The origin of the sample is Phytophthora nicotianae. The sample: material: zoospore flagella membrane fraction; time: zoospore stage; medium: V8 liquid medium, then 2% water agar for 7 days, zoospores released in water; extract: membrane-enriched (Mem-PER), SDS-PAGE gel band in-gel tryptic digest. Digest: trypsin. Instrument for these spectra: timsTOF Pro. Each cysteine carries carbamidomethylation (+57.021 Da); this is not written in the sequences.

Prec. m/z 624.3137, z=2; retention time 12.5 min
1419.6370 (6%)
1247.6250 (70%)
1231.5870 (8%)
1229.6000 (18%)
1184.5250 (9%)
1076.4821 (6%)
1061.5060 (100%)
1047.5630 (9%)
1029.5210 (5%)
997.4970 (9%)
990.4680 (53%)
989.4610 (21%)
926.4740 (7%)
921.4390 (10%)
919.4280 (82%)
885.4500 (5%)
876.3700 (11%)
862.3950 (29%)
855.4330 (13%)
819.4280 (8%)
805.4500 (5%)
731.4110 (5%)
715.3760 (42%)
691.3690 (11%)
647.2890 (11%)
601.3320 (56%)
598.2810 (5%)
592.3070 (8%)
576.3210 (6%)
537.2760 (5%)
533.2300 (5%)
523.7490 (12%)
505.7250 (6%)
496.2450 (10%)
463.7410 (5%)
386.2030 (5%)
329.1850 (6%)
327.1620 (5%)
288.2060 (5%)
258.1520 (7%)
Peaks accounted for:
288.2060	y2 +LR
601.3320	y5 +PTD
715.3760	y6 +N
862.3950	y7 +M[+15.9949]
919.4280	y8 +G
990.4680	y9 +A
1061.5060	y10 +A
329.1850	b4
386.2030	b5 +G
533.2300	b6 +M[+15.9949]
647.2890	b7 +N
855.4330	y8-64
926.4740	y9-64
592.3070	precursor-64^2+
Possible sequences:
#1 SVAAGM[+15.9949]NPTDLR 99%
Mods: oxidation on M6; Chemical formula: C50H86N16O19S; Calculated monoisotopic mass: 1246.5976 Da; Precursor error: +12.2 ppm; Matched intensity: 60%; Neutral mass: 1246.613 Da